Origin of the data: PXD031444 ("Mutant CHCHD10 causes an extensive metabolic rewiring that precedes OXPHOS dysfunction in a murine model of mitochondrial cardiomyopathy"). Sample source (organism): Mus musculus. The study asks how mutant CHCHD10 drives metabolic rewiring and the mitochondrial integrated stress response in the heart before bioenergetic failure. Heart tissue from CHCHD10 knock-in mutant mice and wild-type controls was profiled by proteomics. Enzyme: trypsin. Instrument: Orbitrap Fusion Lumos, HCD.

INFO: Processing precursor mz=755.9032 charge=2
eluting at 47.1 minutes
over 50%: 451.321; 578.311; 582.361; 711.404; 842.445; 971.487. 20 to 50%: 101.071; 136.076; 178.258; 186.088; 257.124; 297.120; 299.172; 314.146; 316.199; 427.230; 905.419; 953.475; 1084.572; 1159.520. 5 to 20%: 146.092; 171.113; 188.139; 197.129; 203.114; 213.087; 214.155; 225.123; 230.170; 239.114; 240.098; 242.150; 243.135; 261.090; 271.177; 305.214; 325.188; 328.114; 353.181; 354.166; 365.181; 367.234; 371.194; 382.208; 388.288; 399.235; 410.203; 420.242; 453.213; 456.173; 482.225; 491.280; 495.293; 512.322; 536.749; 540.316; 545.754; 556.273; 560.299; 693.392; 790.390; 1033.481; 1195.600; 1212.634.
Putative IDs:
1. IGQQIEMEMK[+304.2071] | firm, 99%
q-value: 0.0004 | Protein: Titin (Ttn, A2ASS6) | Protein positions: 3450-3459 | Protein's organism: Mus musculus | Residues whose order the peaks leave open: I1-G2
Marked peaks: {"imm(Q)": 101.071, "b2": 171.113, "internal GQ": 186.088, "internal QI-28": 214.155, "internal IE-18": 225.123, "internal QI": 242.150, "internal IE": 243.135, "internal QQ": 257.124, "internal EM": 261.090, "a3": 271.177, "b3": 299.172, "whole tag": 305.214, "internal GQQ": 314.146, "internal QIE-18": 353.181, "internal QIE": 371.194, "a4": 399.235, "b4-17": 410.203, "b4": 427.230, "y1": 451.321, "a5": 512.322, "b5": 540.316, "y2": 582.361, "y3-18": 693.392, "y3": 711.404, "y4": 842.445, "y5-18": 953.475, "y5": 971.487, "y6": 1084.572, "y7-17": 1195.600, "y7": 1212.634}